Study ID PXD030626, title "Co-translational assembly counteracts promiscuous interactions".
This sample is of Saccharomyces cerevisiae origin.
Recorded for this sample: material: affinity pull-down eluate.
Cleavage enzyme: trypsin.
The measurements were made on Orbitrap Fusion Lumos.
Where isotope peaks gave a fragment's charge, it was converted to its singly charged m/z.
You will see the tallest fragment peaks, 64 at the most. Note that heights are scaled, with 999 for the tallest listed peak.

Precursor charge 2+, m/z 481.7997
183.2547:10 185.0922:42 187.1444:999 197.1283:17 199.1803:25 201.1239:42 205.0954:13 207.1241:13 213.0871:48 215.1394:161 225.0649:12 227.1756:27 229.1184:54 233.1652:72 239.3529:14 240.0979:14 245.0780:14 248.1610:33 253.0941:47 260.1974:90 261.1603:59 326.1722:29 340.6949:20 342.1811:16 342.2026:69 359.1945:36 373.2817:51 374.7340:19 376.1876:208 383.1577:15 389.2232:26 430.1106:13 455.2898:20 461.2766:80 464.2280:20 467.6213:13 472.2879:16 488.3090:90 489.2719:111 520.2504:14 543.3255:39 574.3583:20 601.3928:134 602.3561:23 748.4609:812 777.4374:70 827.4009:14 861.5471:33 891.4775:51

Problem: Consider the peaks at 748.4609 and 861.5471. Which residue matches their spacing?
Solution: The gap equals 113.0862 and corresponds to leucine or isoleucine (L/I), which has a residue mass of 113.0841.

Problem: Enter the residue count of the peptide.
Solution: 8 residues.

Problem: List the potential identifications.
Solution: TLFLDILK
Assignment confidence: almost certain

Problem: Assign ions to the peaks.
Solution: a2 at 187.1444, b2-H2O at 197.1283, internal IL-CO at 199.1803, internal LD-CO at 201.1239, b2 at 215.1394, internal IL at 227.1756, internal LD at 229.1184, internal LF-CO at 233.1652, y2 at 260.1974, internal LF at 261.1603, internal LDI at 342.2026, y3 at 373.2817, y6++ at 374.7340, internal FLD at 376.1876, internal LDIL at 455.2898, y4 at 488.3090, internal LFLD at 489.2719, y5 at 601.3928, y6 at 748.4609, y7 at 861.5471

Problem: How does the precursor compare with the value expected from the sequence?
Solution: A theoretical m/z of 481.7997 puts the error at 0.0 ppm.

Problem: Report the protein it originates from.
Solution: RNA polymerase II assembly factor RTP1 (RTP1, Q12751), residues 550 to 557.

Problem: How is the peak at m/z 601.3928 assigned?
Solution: The ion observed at m/z 601.3928 is y5. It represents the last 5 residues (LDILK), charge 1+.